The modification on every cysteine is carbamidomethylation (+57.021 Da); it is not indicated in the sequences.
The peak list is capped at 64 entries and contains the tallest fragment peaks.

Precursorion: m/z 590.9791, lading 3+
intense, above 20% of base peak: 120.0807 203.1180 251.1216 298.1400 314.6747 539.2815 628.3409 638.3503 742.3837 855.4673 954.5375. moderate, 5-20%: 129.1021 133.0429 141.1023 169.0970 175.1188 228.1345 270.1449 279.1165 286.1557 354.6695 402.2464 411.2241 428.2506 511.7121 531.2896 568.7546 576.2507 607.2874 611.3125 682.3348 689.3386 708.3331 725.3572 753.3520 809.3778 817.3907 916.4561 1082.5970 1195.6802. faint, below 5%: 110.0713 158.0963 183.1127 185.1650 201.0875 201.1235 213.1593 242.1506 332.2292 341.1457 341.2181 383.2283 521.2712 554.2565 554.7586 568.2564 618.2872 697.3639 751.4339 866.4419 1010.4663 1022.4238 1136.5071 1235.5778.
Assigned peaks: y1 = 175.1188 | y3 = 402.2464 | y4 = 531.2896 | y5 = 628.3409 | y5++ = 314.6747 | y6 = 742.3837 | y7 = 855.4673 | y8 = 954.5375 | y9 = 1082.5970 | y10 = 1195.6802 | b2 = 279.1165 | b5 = 576.2507 | b6 = 689.3386 | b7 = 817.3907 | b8 = 916.4561 | y5-NH3 = 611.3125 | y6-NH3 = 725.3572 | a2 = 251.1216 | PA-CO internal = 141.1023 | PA internal = 169.0970 | VL-CO internal = 185.1650 | AE internal = 201.0875 | VL internal = 213.1593 | QV internal = 228.1345 | LQ internal = 242.1506 | PAE internal = 298.1400 | NPE internal = 341.1457 | LQV internal = 341.2181 | PAEL internal = 411.2241 | PAELQ internal = 539.2815 | PAELQV internal = 638.3503 | imm(F) = 120.0807
Top hit: FMPAELQVLNPENLR, probability 0.99
Mods: none | Elemental formula: C79H127N21O23S | Monoisotopic mass: 1769.9134 Da | Mass error: +1.1 ppm | Precursor neutral mass: 1769.915 Da | Stretches of unproven order: F1-M2, P3-E5, N13-L14
Likely interfering peptide: CPFFHFADIVLAETTCDGKK/4 at m/z 589.78, with y3 = 332.2292 | y5 = 607.2874 | y6 = 708.3331 | y7 = 809.3778 | b8 = 1022.4238

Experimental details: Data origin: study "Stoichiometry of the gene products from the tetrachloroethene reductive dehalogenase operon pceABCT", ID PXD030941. Source organism: Dehalobacter restrictus. Digest: trypsin. Instrument: Orbitrap Exploris 480; fragmentation: HCD.